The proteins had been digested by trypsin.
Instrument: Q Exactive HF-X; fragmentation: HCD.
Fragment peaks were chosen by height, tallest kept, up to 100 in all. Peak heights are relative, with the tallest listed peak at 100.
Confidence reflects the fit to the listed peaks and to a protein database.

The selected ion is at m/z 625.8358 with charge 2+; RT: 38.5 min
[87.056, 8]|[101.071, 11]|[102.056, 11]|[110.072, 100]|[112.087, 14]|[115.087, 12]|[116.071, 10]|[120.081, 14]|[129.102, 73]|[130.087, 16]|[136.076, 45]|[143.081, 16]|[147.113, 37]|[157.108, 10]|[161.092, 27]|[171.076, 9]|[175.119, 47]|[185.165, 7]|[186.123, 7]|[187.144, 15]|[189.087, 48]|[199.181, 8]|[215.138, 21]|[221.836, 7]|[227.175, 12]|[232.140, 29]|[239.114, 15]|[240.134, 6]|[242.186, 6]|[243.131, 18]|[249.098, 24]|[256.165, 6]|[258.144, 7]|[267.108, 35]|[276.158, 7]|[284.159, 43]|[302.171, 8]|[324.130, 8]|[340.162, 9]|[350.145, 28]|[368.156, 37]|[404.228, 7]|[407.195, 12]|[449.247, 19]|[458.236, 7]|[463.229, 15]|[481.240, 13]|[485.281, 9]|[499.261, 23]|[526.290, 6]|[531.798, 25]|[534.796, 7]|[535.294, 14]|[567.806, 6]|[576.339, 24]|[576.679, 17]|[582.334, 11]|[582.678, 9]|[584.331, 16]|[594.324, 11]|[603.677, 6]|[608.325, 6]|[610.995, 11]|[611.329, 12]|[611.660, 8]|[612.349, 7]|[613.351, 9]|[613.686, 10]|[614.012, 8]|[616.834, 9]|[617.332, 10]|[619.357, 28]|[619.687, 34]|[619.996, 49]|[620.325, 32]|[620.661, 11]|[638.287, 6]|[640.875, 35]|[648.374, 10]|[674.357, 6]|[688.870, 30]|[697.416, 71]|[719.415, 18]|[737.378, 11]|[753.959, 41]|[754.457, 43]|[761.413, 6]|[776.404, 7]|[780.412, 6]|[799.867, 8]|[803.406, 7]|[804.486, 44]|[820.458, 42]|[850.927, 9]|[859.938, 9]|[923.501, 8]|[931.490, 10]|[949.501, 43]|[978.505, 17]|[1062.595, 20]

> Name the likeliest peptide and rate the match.
STIETALKMEK
Certainty: 99%

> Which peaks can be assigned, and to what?
y1 147.113 | y2 276.158 | y3 407.195 | y4 535.294 | y5 648.374 | y6 719.415 | y7 820.458 | y8 949.501 | y9 1062.595 | y9++ 531.798 | b2 189.087 | b3 302.171 | y1-H2O 129.102 | y1-NH3 130.087 | y2-H2O 258.144 | y8-H2O 931.490 | b2-H2O 171.076 | b3-H2O 284.159 | a2 161.092 | parent-H2O++ 616.834 | Imm-E 102.056 | parent-H2O++ M+1 617.332

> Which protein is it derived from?
Translational activator of cytochrome c oxidase 1 (TACO1, Q9BSH4), residues 120 to 130.

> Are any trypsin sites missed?
Missed sites: 1, after K8.

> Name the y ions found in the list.
y1, y2, y3, y4, y5, y6, y7, y8 and y9.